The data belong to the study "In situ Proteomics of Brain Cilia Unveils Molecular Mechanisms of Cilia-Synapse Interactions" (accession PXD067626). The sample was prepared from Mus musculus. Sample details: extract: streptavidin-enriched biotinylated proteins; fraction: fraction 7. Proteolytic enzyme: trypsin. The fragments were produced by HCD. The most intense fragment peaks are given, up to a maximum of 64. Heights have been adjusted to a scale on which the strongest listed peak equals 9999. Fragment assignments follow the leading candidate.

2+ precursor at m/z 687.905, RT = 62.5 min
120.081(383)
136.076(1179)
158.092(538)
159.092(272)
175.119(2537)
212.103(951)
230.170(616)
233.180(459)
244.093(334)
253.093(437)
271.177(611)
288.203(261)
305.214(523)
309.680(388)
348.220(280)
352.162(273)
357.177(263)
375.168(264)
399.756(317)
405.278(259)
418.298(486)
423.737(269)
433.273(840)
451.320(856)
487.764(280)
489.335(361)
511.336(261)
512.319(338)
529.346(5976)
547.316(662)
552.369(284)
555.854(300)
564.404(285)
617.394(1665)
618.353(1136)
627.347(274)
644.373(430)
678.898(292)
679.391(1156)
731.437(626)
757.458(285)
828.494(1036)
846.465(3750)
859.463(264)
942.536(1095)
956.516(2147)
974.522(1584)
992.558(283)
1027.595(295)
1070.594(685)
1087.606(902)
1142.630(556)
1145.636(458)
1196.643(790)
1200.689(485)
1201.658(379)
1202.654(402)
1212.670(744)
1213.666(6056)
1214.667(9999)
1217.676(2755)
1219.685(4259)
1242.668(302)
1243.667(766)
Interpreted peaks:
| m/z | ion |
|---|---|
| 175.119 | y1+ +R |
| 288.203 | y2+ +L |
| 529.346 | y4+ +QL |
| 644.373 | y5+ +D |
| 757.458 | y6+ +L |
| 828.494 | y7+ +A |
| 942.536 | y8+ +N |
| 433.273 | b1+ +[+304.2071]-Q |
| 547.316 | b2+ +N |
| 618.353 | b3+ +A |
| 731.437 | b4+ +L |
| 846.465 | b5+ +D |
| 974.522 | b6+ +Q |
| 1087.606 | b7+ +L |
| 1200.689 | b8+ +L |
| 158.092 | y1-NH3+ |
| 271.177 | y2-NH3+ |
| 511.336 | y4-H2O+ |
| 512.319 | y4-NH3+ |
| 627.347 | y5-NH3+ |
| 956.516 | b6-H2O+ |
| 405.278 | a1+ |
| 678.898 | precursor-H2O++ |
| 679.391 | precursor-NH3++ |
| 244.093 | int. DQ |
| 357.177 | int. LDQ |
| 305.214 | cleaved tag |
Likeliest peptide: [+304.2071]-QNALDQLLR
Assignment confidence: 0.99
PTMs: a TMTpro tag on the N-terminus; Explained intensity: 42%; Bond coverage: 8 of 8; Neutral mass: 1373.795 Da; Residues the ladder does not order: none